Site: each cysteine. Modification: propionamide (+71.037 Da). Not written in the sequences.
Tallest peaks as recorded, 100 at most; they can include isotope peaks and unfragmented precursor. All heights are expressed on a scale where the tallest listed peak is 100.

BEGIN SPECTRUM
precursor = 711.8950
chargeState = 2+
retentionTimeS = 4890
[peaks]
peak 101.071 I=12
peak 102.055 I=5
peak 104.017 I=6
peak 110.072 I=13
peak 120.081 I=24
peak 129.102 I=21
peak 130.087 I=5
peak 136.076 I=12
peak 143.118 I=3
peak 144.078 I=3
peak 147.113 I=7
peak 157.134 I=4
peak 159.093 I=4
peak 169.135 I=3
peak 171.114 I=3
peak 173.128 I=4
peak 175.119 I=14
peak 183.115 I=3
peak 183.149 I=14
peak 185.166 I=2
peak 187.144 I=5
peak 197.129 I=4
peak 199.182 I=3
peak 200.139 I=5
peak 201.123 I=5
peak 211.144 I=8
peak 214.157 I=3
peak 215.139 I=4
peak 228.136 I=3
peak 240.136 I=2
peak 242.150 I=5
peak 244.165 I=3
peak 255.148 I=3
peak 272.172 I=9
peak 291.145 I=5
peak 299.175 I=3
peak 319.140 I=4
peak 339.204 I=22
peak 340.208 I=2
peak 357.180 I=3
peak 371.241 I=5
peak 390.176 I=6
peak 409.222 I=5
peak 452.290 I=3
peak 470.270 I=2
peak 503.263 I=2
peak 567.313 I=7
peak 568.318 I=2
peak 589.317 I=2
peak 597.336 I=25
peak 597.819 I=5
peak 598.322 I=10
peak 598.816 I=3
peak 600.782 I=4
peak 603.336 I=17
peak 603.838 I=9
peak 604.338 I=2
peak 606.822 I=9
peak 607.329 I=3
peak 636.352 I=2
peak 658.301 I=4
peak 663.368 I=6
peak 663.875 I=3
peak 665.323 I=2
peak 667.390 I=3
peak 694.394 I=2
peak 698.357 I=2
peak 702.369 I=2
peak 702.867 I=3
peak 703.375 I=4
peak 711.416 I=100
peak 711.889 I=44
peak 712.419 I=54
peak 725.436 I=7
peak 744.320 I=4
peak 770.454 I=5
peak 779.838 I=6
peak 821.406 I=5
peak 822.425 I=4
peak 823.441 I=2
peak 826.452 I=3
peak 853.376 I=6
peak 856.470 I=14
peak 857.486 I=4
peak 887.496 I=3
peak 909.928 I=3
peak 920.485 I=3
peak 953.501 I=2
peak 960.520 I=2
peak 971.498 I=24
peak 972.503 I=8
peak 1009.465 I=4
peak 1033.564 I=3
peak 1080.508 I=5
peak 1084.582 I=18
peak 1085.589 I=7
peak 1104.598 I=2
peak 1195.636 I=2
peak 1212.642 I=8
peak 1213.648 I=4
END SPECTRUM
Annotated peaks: 175.119 = y1 | 272.172 = y2 | 371.241 = y3 | 597.336 = y5 | 725.436 = y6 | 856.470 = y7 | 971.498 = y8 | 1084.582 = y9 | 1212.642 = y10 | 606.822 = y10++ | 663.368 = y11++ | 211.144 = b2 | 339.204 = b3 | 452.290 = b4 | 567.313 = b5 | 698.357 = b6 | 826.452 = b7 | 255.148 = y2-NH3 | 597.819 = y10-H2O++ | 183.149 = a2 | 703.375 = prec-NH3++ | 711.889 = prec++ | 169.135 = int. VP-CO | 197.129 = int. VP | 214.157 = int. LQ-CO | 242.150 = int. LQ | 101.071 = immonium Q | 102.055 = immonium E | 340.208 = b3 13C | 568.318 = b5 13C | 607.329 = y10++ 13C | 663.875 = y11++ 13C | 972.503 = y8 13C | 1085.589 = y9 13C | 1213.648 = y10 13C
Putative peptide: PLQIDMKPEVPR [99%]
Modifications: none; Elemental formula: C63H107N17O18S; Calculated mass: 1421.7701 Da; Precursor error: +3.8 ppm; Explained intensity: 41%; Cleavages seen: 10 of 11; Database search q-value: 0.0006; Source protein: La-related protein 1 (LARP1, Q6PKG0); Neutral mass: 1421.775 Da; Cleavage: one end was not made by the enzyme; Stretches of unproven order: P8-E9

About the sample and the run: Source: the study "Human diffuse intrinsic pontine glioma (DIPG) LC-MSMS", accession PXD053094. Organism(s): Homo sapiens. Recorded for this sample: material: anti-Flag immunoprecipitate from whole-cell lysate; extract: Flag affinity pull-down, SDS-PAGE gel bands. The proteins were cleaved with trypsin. The instrument in this experiment was Q Exactive HF; ions were fragmented by HCD.